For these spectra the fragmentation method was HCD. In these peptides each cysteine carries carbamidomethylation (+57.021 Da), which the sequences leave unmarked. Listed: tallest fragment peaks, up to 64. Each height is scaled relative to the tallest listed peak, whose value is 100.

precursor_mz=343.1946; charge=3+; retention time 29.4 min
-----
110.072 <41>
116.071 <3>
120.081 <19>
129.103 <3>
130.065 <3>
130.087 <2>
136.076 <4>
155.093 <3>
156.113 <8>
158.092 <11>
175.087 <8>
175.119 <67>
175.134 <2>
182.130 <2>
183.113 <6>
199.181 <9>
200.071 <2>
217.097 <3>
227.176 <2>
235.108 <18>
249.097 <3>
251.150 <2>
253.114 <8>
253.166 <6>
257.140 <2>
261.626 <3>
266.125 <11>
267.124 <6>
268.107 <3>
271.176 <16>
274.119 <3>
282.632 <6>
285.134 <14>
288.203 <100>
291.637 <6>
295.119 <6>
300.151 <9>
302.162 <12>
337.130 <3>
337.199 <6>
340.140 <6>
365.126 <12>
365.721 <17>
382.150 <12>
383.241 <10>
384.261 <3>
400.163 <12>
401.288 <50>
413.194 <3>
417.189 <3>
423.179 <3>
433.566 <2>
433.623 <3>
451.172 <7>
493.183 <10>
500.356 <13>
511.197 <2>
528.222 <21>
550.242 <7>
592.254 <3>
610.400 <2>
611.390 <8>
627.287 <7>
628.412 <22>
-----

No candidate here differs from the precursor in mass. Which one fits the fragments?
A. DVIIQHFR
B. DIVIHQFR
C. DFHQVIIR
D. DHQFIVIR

Candidate C: DFHQVIIR. b and y ions that find a matching peak: 1 for A, 1 for B, 9 for C and 4 for D.

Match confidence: firm, 99%
Annotated peaks:
175.119  y1
288.203  y2
401.288  y3
500.356  y4
628.412  y5
383.241  y6 2+
400.163  b3
528.222  b4
627.287  b5
158.092  y1-NH3
271.176  y2-NH3
384.261  y3-NH3
611.390  y5-NH3
382.150  b3-H2O
511.197  b4-NH3
235.108  a2
199.181  internal II-CO
227.176  internal II
257.140  internal FH-CO
266.125  internal HQ
285.134  internal FH
413.194  internal FHQ
110.072  imm(H)
120.081  imm(F)